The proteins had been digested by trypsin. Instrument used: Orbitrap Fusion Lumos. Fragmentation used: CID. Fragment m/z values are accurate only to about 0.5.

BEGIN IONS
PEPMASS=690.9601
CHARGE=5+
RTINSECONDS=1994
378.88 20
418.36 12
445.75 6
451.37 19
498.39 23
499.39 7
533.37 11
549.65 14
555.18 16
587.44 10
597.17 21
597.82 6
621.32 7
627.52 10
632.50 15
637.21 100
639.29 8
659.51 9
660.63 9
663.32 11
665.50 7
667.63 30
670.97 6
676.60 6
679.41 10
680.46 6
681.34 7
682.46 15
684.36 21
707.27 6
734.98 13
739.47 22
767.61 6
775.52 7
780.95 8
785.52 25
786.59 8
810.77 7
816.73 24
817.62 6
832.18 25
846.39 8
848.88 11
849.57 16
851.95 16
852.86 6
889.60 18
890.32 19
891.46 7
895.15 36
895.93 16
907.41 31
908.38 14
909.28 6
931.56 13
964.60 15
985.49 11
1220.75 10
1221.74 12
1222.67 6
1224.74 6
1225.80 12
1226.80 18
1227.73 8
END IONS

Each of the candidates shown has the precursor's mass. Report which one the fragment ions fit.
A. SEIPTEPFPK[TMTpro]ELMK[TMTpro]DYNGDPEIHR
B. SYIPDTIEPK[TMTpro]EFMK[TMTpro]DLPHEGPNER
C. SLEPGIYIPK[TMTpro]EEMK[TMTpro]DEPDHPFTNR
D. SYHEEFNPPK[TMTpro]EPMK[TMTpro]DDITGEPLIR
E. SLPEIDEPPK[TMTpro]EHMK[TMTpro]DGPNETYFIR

D, sequence SYHEEFNPPK[TMTpro]EPMK[TMTpro]DDITGEPLIR. Match counts for b and y ions: 4 for A, 1 for B, 4 for C, 19 for D and 3 for E.

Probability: 0.99
Peak assignments: y4 (498.39), y4 13C (499.39), b12^3+ (587.44), y13^3+ (597.17), y5 (627.52), y6 (684.36), y11^2+ (780.95), y7 (785.52), y7 13C (786.59), y16^3+ (816.73), b11^2+ (832.18), b16^3+ (851.95), b7-NH3 (890.32), b7-NH3 13C (891.46), y13^2+ (895.15), b7 (907.41), b7 13C (908.38), b20^3+ (985.49)